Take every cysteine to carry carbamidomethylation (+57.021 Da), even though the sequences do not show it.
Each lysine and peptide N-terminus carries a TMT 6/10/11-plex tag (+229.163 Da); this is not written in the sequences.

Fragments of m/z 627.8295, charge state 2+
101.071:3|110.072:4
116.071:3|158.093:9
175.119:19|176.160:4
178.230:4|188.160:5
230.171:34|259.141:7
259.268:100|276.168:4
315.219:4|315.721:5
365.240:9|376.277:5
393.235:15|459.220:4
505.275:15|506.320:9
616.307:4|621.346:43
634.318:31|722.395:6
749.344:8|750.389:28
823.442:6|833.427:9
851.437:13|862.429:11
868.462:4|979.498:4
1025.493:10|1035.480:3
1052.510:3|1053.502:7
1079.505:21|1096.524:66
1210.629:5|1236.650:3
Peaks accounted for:
- y1, 175.119
- y2, 276.168
- y4, 505.275
- y5, 634.318
- y6, 749.344
- y7, 862.429
- b1, 393.235
- b2, 506.320
- b3, 621.346
- b4, 750.389
- b5, 851.437
- b6, 979.498
- y1-17, 158.093
- y2-17, 259.141
- y5-18, 616.307
- b5-18, 833.427
- a1, 365.240
- a4, 722.395
- a5, 823.442
- imm. Q, 101.071
- intact tag, 230.171
Suggested sequence: YLDETQTR (99%)
Explained intensity: 53%
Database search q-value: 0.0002
Observed mass: 1253.644 Da
Residues the ladder does not order: none

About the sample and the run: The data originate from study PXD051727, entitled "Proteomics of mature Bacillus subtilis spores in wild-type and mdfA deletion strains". This sample is of Bacillus subtilis PY79 origin. The study asks how metabolic differentiation during sporulation, which depends on the mdfA (yjbA) gene, affects the proteome of mature Bacillus subtilis spores. Wild-type and mdfA deletion spores were labelled with two TMT10plex tags (129C and 130N), combined, and split into eight high-pH reversed-phase fractions. Conditions of this sample: strain: PY79; material: mature spores; extract: high pH reversed-phase peptide fraction; fraction: 1. Enzyme used for proteolysis: trypsin. The instrument was Orbitrap Fusion.